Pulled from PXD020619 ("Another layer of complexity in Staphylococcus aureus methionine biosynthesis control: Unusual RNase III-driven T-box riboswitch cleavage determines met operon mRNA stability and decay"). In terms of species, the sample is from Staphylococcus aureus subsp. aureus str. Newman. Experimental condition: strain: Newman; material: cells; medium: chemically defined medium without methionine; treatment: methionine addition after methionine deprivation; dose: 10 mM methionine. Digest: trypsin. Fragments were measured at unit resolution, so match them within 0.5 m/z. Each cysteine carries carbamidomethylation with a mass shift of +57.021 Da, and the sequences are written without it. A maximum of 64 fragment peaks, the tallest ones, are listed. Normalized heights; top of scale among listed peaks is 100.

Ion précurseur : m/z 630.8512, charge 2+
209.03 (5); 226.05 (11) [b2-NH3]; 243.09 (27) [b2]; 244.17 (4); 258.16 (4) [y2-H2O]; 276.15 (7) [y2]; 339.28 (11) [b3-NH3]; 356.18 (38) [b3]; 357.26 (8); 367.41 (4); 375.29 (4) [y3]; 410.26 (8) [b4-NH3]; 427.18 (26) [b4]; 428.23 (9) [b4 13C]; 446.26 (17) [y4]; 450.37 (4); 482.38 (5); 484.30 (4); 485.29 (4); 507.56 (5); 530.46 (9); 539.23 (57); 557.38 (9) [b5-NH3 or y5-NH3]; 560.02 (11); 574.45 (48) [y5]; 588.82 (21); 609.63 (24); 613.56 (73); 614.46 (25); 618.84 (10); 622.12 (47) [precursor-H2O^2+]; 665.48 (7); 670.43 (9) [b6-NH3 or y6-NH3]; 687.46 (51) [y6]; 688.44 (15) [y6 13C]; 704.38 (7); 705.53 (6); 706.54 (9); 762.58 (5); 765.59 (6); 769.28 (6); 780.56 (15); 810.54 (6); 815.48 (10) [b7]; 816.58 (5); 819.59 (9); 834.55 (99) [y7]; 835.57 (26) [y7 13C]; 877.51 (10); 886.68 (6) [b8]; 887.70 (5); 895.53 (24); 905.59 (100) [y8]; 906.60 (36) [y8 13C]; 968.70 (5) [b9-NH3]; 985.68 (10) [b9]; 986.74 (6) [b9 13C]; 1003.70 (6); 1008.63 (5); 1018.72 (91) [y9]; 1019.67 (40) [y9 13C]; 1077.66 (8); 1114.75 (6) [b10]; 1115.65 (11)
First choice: NQLAFIQAVEK
Certainty: 99%
Modifications: none
Elemental formula: C57H93N15O17
Calculated monoisotopic mass: 1259.6874 Da
Precursor error: +0.4 ppm
Intensity explained: 65%
Bonds covered: 9 of 10
From protein: Dynamin N-terminal domain-containing protein (NWMN_1351, A0A0H3KGG7)
Location: 681-691
Organism: Staphylococcus aureus
Precursor neutral mass: 1259.688 Da